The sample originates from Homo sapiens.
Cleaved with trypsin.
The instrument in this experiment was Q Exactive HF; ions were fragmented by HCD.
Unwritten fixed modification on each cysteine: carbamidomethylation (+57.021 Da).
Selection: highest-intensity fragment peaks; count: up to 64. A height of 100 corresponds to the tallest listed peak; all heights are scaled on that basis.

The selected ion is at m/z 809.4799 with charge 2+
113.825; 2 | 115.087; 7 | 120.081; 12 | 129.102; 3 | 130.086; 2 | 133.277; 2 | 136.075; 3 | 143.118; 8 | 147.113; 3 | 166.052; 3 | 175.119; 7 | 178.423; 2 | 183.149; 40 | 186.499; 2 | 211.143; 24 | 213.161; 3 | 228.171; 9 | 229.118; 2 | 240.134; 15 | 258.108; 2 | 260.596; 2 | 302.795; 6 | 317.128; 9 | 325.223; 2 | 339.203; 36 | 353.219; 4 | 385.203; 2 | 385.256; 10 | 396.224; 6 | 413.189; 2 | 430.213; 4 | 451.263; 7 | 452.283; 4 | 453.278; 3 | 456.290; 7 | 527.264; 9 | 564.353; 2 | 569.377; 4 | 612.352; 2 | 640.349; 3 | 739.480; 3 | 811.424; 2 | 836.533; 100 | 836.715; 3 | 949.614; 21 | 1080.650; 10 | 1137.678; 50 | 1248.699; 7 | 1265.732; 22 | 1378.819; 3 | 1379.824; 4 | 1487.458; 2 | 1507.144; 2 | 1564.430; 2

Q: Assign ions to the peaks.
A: 115.087 -> a(2), 175.119 -> y(1), 183.149 -> int. PL-CO, 211.143 -> int. PL, 240.134 -> b(3), 317.128 -> int. QGM, 325.223 -> a(4), 339.203 -> int. PLQ, 353.219 -> b(4), 385.256 -> y(3), 396.224 -> int. PLQG, 430.213 -> int. LQGM, 452.283 -> int. PGLLA, 456.290 -> y(4), 527.264 -> int. PLQGM, 569.377 -> y(5), 640.349 -> int. PLQGML, 739.480 -> y(7), 836.533 -> y(8), 949.614 -> y(9), 1080.650 -> y(10), 1137.678 -> y(11), 1248.699 -> y(12)-NH3, 1265.732 -> y(12), 1378.819 -> y(13), 1379.824 -> y(13) iso1

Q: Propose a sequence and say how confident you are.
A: AAPLQGMLPGLLAPLR (secure)

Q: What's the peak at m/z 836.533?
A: The signal at m/z 836.533 corresponds to y(8), namely the last 8 residues (PGLLAPLR), charge 1+.

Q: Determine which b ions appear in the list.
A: b3 and b4.

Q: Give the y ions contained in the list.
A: y1, y3, y4, y5, y7, y8, y9, y10, y11, y12 and y13.